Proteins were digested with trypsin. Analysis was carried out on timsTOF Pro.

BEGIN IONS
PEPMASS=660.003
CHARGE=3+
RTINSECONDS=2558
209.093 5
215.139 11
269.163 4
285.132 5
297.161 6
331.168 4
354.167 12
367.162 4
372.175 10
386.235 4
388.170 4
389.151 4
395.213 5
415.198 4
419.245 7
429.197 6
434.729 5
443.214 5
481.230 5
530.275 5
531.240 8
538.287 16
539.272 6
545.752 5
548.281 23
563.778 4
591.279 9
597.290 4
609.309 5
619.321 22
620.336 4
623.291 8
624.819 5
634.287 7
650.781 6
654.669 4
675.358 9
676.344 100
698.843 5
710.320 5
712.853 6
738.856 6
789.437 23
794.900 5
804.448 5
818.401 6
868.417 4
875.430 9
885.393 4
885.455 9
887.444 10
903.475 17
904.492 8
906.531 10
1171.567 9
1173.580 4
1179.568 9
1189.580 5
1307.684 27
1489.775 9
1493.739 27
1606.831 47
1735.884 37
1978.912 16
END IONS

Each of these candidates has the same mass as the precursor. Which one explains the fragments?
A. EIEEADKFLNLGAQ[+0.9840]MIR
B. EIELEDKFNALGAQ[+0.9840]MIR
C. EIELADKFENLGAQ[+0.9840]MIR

(C)

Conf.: 99%
Labelled peaks: y(6) 676.34 | y(14) 1606.83 | y(15) 1735.88 | y(11) 1307.68 | y(13) 1493.74 | y(7) 789.44 | y(4) 548.28 | y(5) 619.32 | y(8) 903.48 | b(5)-H2O 538.29 | b(3)-H2O 354.17 | a(2) 215.14 | b(3) 372.18 | y(10) 1179.57 | b(10)-H2O 1171.57 | y(3) 419.25 | y(13)-NH3++ 738.86 | internal ELAD 429.20 | y(7)++ 395.21 | b(10) 1189.58 | y(4)-H2O 530.28 | y(14)-H2O++ 794.90 | internal GAQ[+0.9840]M 389.15